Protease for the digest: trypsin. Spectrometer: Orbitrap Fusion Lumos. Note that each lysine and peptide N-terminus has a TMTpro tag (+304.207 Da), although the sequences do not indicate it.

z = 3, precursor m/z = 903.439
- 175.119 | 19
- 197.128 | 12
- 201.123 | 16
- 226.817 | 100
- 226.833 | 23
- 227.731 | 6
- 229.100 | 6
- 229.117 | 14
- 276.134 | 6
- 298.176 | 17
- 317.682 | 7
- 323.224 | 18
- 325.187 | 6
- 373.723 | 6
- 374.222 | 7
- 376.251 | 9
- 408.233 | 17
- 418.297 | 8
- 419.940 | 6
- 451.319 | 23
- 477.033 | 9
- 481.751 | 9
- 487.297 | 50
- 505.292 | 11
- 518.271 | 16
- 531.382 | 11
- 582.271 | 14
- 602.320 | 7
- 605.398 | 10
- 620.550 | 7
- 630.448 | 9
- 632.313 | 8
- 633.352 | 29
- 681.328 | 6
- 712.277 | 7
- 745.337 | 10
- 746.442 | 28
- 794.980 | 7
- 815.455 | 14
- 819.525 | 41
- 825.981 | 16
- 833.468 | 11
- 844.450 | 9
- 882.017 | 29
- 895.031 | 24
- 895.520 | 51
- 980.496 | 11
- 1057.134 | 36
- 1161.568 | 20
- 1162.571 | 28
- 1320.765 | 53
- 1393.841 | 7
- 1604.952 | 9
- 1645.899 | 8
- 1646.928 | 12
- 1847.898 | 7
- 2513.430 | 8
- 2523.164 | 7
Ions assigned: y1 +R = 175.119 | y4 +PYM(ox) = 582.271 | b1 +A = 376.251 | b2 +E = 505.292 | b3 +Q = 633.352 | b4 +I = 746.442 | b5 +S = 833.468 | b6 +M(ox) = 980.496 | y4-CH4SO = 518.271 | y5-CH4SO = 632.313 | y10-CH4SO = 1161.568 | b5-H2O = 815.455 | y10-CH4SO 13C = 1162.571
Sequence: AEQISM(ox)IFQDPMTSLNPYM(ox)R
P(correct): 80%
Alternatives: AEQISMIFQDPM(ox)TSLNPYM(ox)R (prob. 5%)
Positional isomers that this scan does not fully resolve.
Measured neutral mass: 2707.295 Da